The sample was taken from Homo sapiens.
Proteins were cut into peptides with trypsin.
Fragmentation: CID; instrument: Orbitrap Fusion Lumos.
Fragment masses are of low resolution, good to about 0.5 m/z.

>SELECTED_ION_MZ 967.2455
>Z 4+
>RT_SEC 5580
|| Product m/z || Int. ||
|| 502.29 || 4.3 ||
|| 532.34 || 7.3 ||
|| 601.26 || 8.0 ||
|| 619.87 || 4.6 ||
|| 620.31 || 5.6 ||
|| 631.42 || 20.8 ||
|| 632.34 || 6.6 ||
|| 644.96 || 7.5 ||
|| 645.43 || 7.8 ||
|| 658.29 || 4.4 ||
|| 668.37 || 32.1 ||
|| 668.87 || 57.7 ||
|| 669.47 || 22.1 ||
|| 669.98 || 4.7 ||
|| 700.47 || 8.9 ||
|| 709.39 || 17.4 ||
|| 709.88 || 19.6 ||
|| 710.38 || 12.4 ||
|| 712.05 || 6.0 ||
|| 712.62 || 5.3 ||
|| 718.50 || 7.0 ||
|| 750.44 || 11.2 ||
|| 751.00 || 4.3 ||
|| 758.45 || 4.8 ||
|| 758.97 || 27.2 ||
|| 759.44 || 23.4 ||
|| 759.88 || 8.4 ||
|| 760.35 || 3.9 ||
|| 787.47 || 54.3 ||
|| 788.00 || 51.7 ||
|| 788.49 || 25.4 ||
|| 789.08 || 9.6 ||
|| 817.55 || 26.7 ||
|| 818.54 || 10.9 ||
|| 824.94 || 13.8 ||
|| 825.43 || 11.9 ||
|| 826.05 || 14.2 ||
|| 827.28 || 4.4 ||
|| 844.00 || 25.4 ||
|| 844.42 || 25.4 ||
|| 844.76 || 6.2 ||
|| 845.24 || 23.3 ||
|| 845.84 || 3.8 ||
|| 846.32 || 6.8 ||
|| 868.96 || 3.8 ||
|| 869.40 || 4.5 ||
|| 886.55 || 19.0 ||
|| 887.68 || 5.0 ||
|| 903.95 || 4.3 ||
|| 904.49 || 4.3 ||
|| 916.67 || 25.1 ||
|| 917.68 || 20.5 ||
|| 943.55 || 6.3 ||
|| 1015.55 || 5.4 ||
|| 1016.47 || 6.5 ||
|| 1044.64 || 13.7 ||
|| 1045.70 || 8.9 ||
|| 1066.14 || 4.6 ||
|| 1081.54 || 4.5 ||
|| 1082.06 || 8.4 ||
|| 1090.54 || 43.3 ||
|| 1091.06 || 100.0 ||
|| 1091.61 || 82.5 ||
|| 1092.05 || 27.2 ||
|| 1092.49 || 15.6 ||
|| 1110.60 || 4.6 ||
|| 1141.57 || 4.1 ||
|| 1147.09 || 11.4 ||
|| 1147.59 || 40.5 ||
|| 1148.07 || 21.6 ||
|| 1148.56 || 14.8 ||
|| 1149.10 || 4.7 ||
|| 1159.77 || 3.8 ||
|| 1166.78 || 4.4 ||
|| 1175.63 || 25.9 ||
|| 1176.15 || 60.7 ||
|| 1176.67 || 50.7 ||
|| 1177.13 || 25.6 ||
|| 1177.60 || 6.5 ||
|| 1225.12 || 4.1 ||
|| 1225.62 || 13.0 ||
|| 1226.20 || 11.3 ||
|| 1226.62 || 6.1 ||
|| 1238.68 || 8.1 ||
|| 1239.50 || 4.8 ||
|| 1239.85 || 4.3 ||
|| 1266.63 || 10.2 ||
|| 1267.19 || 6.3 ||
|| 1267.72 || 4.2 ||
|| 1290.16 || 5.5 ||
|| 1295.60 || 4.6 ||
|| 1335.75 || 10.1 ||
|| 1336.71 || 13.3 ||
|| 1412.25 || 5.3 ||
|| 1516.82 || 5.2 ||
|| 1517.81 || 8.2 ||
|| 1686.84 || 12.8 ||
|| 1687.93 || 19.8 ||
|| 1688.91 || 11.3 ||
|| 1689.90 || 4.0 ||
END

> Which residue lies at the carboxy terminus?
Arginine, i.e. R.

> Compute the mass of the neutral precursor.
The neutral mass is 3864.953 Da, from (m/z − 1.00728) × 4.

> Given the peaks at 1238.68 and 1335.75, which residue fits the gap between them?
It works out to 97.07, which fits proline (P) (residue mass 97.05).

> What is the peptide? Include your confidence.
(+304.21)-QVVSVVQDEEVGLPFEASPESPPPASPDGVTEIR
ID confidence: 0.98
Also possible: nothing close

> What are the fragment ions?
- y8, 886.55
- y11, 1141.57
- y12, 1238.68
- y12++, 619.87
- y13, 1335.75
- y13++, 668.37
- y14++, 712.05
- y16++, 824.94
- y18++, 903.95
- y21++, 1090.54
- y22++, 1147.09
- y23++, 1175.63
- y24++, 1225.12
- b2, 532.34
- b3, 631.42
- b4, 718.50
- b5, 817.55
- b6, 916.67
- b8, 1159.77
- b11, 1516.82
- b12++, 787.47
- b13, 1686.84
- b17++, 1066.14
- b21++, 1266.63
- b4-H2O, 700.47
- y10 or b7, 1044.64
- b3 M+1, 632.34
- b5 M+1, 818.54
- y8 M+1, 887.68
- y12 M+1, 1239.50

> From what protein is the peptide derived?
Protein Niban 2 (NIBAN2, Q96TA1), residues 621 to 654.

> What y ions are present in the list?
y8, y11, y12, y13, y14, y16, y18, y21, y22, y23 and y24.

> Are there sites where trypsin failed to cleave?
The peptide contains none.